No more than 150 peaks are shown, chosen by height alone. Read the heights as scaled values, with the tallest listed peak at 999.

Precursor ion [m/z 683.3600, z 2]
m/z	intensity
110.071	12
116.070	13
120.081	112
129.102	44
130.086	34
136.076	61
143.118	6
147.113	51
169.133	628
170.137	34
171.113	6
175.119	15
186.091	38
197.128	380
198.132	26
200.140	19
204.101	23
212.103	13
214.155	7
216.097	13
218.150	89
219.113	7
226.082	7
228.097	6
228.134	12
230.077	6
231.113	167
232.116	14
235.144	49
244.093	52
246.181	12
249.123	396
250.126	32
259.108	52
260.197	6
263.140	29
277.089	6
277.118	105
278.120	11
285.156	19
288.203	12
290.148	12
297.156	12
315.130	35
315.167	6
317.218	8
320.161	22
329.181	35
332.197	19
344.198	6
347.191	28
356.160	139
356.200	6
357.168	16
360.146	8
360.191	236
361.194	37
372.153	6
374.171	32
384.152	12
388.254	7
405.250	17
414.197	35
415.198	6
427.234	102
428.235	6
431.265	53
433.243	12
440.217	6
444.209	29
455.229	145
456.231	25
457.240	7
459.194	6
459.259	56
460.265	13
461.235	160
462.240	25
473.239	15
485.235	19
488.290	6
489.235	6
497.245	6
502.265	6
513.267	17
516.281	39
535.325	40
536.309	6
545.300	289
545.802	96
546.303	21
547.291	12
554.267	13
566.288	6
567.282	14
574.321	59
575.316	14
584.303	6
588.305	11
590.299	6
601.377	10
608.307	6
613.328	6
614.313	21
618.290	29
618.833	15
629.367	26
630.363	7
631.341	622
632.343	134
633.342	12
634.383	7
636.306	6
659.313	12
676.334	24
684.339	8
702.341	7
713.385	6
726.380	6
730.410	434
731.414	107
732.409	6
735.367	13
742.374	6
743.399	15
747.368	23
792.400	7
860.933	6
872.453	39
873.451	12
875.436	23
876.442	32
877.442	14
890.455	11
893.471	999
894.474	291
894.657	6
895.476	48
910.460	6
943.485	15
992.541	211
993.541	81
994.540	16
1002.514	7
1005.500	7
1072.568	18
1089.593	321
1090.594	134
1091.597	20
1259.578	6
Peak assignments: 120.081 is Imm-F | 129.102 is y1-H2O+ | 130.086 is y1-NH3+ | 136.076 is Imm-Y | 143.118 is internal GI-CO | 147.113 is y1+ | 169.133 is internal PV-CO | 170.137 is internal PV-CO iso1 | 171.113 is internal GI | 197.128 is internal PV | 198.132 is internal PV iso1 | 200.140 is y2-H2O+ | 216.097 is internal NE-CO | 218.150 is y2+ | 226.082 is internal NE-H2O | 228.134 is internal IN | 235.144 is internal VY-CO | 244.093 is internal NE | 249.123 is a2+ | 250.126 is a2+ iso1 | 259.108 is b2-H2O+ | 263.140 is internal VY | 277.118 is b2+ | 278.120 is b2+ iso1 | 285.156 is internal GIN | 315.130 is internal NEA | 320.161 is internal YVG | 329.181 is y3-H2O+ | 344.198 is internal FPV | 347.191 is y3+ | 356.160 is b3-H2O+ | 360.191 is internal PVY | 361.194 is internal PVY iso1 | 374.171 is b3+ | 414.197 is internal GINE | 415.198 is internal GINE iso1 | 433.243 is internal YVGI | 444.209 is y4-NH3+ | 455.229 is b4-H2O+ | 456.231 is b4-H2O+ iso1 | 459.259 is internal PVYV | 460.265 is internal PVYV iso1 | 461.235 is y4+ | 462.240 is y4+ iso1 | 473.239 is b4+ | 516.281 is internal PVYVG | 545.300 is y10++ | 545.802 is y10++ iso1 | 546.303 is y10++ iso2 | 574.321 is y5+ | 608.307 is a5+ | 613.328 is y6-H2O+ | 614.313 is y6-NH3+ | 618.290 is b5-H2O+ | 618.833 is y11++ | 629.367 is internal PVYVGI | 631.341 is y6+ | 632.343 is y6+ iso1 | 633.342 is y6+ iso2 | 636.306 is b5+ | 713.385 is y7-NH3+ | 730.410 is y7+ | 731.414 is y7+ iso1 | 735.367 is b6+ | 876.442 is y8-NH3+ | 877.442 is y8-NH3+ iso1 | 893.471 is y8+ | 894.474 is y8+ iso1 | 895.476 is y8+ iso2 | 992.541 is y9+ | 993.541 is y9+ iso1 | 994.540 is y9+ iso2 | 1072.568 is y10-NH3+ | 1089.593 is y10+ | 1090.594 is y10+ iso1 | 1091.597 is y10+ iso2
Ranked matches:
  EFPVYVGINEAK	strong
Elemental formula: C64H96N14O19
Theoretical neutral mass: 1364.6976 Da
Taxon: Homo sapiens

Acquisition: The sample comes from Homo sapiens. Ion dissociation was performed by HCD.